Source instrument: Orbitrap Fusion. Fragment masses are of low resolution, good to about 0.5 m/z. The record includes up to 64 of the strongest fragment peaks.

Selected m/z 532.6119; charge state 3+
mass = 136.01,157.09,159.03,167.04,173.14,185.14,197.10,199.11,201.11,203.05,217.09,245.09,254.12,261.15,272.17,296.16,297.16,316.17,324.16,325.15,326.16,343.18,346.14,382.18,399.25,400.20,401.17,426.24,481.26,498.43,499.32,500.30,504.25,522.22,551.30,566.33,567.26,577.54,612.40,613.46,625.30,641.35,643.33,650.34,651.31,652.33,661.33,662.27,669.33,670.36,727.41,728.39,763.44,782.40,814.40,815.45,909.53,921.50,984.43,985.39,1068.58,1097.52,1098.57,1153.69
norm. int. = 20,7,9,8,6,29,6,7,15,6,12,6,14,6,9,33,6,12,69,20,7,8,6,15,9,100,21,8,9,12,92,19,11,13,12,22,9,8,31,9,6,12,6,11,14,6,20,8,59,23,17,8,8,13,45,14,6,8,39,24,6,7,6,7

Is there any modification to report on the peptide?
Yes. To report: a heavy SILAC label on R14.

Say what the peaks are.
immonium W 159.03
y1-18 167.04
y1 185.14
y2-18 254.12
y2 272.17
a2 296.16
b2 324.16
y3 343.18
y4-18 382.18
y4 400.20
y4 isotope 401.17
b7-18^2 426.24
y5-18 481.26
y5 499.32
y5 isotope 500.30
b4-18 504.25
b4 522.22
y6 612.40
y6 isotope 613.46
a5 641.35
b5-18 651.31
b5-18 isotope 652.33
b5 669.33
b5 isotope 670.36
y7 727.41
y7 isotope 728.39
b6 782.40
y8 814.40
y8 isotope 815.45
y9-18 909.53
b8 984.43
b8 isotope 985.39
b9 1097.52

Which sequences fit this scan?
HWPTFISDIVGASR[Label:13C(6)15N(4)] (confidence 99%)

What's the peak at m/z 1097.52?
The identity of the m/z 1097.52 peak is b9: the first 9 residues (HWPTFISDI), charge 1+.